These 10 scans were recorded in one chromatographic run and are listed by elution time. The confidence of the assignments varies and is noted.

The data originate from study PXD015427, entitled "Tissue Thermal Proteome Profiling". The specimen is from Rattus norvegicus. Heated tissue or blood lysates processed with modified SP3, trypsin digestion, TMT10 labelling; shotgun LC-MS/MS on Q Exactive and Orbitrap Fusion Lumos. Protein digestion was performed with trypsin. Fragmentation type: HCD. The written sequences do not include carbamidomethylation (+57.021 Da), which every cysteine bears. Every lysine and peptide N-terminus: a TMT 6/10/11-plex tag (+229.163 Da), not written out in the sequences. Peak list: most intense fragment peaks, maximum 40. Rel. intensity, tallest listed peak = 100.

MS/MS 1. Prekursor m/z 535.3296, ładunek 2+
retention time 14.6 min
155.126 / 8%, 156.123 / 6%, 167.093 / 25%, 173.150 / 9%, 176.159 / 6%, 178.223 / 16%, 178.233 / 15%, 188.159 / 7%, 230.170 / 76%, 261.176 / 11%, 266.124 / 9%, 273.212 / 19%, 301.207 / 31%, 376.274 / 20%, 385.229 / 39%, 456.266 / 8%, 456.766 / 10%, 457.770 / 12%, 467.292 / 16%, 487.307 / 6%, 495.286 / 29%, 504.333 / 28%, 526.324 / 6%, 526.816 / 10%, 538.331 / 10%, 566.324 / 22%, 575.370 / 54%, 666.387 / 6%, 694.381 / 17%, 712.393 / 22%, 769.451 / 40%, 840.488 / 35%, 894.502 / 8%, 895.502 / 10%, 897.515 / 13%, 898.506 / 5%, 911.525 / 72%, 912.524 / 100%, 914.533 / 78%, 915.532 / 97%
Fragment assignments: no assignments
Proposed peptide: unidentified

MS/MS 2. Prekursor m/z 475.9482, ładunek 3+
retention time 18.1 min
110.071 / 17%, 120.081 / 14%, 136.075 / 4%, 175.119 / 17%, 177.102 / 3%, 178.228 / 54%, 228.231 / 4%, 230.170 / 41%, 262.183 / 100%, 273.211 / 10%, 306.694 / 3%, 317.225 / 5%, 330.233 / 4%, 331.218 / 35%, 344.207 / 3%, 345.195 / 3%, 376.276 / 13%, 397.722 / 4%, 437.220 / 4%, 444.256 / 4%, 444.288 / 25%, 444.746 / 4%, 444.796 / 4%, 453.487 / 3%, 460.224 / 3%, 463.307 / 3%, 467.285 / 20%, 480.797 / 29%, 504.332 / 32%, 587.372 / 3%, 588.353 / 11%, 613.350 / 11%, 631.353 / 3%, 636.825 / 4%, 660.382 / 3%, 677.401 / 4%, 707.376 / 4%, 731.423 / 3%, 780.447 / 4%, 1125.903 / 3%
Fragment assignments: no assignments
Proposed peptide: no reliable match

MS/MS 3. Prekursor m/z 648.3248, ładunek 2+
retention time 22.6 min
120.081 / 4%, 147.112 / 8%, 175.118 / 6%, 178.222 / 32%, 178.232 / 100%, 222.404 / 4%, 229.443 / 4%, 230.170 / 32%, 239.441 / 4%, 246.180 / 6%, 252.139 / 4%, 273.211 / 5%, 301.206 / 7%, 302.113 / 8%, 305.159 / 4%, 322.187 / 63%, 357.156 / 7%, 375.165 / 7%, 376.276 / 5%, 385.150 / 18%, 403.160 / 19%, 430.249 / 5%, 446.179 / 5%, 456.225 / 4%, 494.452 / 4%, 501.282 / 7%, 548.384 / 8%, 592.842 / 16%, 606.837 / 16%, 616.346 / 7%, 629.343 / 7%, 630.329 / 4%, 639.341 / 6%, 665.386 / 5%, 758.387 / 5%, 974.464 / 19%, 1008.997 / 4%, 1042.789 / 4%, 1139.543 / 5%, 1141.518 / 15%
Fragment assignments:
m/z 175.118: y1 +R
m/z 322.187: y2 +F
m/z 301.206: b1 +A
m/z 430.249: b2 +E
m/z 501.282: b3 +A
m/z 629.343: b4 +Q
m/z 758.387: b5 +E
m/z 974.464: b7 +TD
m/z 305.159: y2-17
m/z 273.211: a1
m/z 120.081: immonium F
m/z 230.170: tag ion
Proposed peptide: AEAQETDFR (95%)
Elemental formula: C52[13C]4H87N14[15N]O20; Matched intensity: 33%; Backbone bonds with an ion: 7 of 8; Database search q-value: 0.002

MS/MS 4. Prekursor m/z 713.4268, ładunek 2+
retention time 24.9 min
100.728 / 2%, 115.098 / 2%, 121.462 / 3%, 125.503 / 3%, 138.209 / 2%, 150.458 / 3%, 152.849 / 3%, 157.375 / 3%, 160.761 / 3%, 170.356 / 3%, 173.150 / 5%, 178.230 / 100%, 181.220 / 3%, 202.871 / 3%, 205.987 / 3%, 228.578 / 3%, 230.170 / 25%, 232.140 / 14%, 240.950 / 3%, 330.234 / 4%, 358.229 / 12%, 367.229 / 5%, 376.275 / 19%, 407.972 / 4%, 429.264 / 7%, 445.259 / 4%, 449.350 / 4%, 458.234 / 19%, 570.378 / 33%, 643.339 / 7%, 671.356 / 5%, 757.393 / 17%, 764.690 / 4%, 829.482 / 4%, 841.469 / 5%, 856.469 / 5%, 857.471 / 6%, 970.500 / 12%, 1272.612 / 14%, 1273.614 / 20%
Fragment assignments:
m/z 376.275: y1 +K
m/z 570.378: y3 +PP
m/z 358.229: b1 +Q
m/z 429.264: b2 +A
m/z 757.393: b6
m/z 856.469: b7 +V
m/z 330.234: a1
m/z 230.170: tag ion
Proposed peptide: QAPSSGVPPK (60%)
Another precursor seems to contribute: SAGPELGEPEGR (2+), giving y2 232.140, b3 445.259, y4 458.234, b5 671.356, b8 970.500

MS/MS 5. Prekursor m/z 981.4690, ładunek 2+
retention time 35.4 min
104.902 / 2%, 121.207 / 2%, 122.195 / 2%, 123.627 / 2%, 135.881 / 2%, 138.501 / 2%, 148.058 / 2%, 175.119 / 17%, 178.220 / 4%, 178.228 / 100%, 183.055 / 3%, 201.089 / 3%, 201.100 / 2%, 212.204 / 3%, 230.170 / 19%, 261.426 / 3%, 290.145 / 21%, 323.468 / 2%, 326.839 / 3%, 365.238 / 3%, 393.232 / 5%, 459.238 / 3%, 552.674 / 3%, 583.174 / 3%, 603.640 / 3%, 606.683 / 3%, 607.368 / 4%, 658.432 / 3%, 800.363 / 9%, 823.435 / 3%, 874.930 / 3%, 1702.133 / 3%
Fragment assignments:
m/z 175.119: y1 +R
m/z 290.145: y2 +D
m/z 393.232: b1 +Y
m/z 607.368: b3 +LT
m/z 823.435: b5 +ES
m/z 800.363: y7-18
m/z 365.238: a1
m/z 230.170: tag ion
Proposed peptide: YLTESYGTGQDIDDR (80%)

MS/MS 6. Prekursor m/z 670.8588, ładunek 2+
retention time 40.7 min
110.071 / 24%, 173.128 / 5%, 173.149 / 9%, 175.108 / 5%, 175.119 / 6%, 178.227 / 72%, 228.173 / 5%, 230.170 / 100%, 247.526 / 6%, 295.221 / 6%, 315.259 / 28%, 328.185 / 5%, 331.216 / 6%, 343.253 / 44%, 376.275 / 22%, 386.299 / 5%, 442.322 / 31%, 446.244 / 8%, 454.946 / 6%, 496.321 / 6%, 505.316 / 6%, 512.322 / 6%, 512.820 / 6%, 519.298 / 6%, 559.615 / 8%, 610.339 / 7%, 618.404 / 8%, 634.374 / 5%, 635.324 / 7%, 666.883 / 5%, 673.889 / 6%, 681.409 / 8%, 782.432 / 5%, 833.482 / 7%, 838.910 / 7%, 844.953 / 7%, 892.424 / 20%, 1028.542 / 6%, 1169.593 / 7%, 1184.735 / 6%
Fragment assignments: no assignments
Proposed peptide: unidentified

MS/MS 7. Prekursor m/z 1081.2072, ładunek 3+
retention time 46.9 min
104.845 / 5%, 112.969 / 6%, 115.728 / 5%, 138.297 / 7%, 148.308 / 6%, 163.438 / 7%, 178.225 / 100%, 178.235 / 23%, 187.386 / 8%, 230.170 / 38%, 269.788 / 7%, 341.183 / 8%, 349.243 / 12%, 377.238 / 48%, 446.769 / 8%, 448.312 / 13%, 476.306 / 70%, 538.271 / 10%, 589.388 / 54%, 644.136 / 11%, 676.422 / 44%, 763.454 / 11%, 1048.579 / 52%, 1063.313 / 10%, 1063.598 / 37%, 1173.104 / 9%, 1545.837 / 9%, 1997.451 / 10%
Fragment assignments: no assignments
Proposed peptide: no peptide assigned

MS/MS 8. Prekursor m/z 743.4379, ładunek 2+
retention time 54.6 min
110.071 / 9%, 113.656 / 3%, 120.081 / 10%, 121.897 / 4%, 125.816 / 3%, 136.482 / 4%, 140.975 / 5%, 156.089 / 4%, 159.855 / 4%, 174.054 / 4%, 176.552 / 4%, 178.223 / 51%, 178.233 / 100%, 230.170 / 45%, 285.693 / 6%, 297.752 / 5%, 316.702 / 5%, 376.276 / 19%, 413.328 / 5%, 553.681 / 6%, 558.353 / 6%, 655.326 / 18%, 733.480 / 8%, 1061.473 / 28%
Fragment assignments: no assignments
Proposed peptide: not identified

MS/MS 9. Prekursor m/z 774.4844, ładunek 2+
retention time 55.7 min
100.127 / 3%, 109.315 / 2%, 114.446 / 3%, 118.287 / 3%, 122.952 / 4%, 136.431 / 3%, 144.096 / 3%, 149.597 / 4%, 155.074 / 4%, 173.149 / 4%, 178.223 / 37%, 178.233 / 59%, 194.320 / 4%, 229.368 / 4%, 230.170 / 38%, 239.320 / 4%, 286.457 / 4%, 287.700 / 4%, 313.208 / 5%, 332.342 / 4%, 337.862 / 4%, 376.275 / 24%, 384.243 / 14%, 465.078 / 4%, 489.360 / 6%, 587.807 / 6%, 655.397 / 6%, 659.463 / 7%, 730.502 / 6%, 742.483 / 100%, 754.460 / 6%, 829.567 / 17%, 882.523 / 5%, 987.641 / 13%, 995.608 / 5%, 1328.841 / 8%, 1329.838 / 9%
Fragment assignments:
m/z 376.275: y1 +K
m/z 489.360: y2 +L
m/z 659.463: y4 +GI
m/z 730.502: y5 +A
m/z 829.567: y6 +V
m/z 987.641: y8 +SA
m/z 384.243: b2-64
m/z 655.397: b5-64
m/z 754.460: b6-64
m/z 882.523: b8-64
m/z 995.608: b9-64
m/z 742.483: prec-64^2+
m/z 230.170: tag ion
Proposed peptide: M[+15.9949]AISAVAGILK (90%)
Elemental formula: C64[13C]8H128N14[15N]2O18S; Matched intensity: 57%; Backbone bonds with an ion: 6 of 10; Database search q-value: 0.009

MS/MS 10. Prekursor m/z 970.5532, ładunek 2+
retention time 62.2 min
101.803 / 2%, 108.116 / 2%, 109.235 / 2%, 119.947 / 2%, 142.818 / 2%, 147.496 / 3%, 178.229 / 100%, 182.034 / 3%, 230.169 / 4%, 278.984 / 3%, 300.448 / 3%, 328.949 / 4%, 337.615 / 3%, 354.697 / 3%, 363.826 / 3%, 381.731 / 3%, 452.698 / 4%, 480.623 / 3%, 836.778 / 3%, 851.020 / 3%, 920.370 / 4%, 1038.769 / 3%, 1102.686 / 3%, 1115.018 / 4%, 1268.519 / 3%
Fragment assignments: no assignments
Proposed peptide: unknown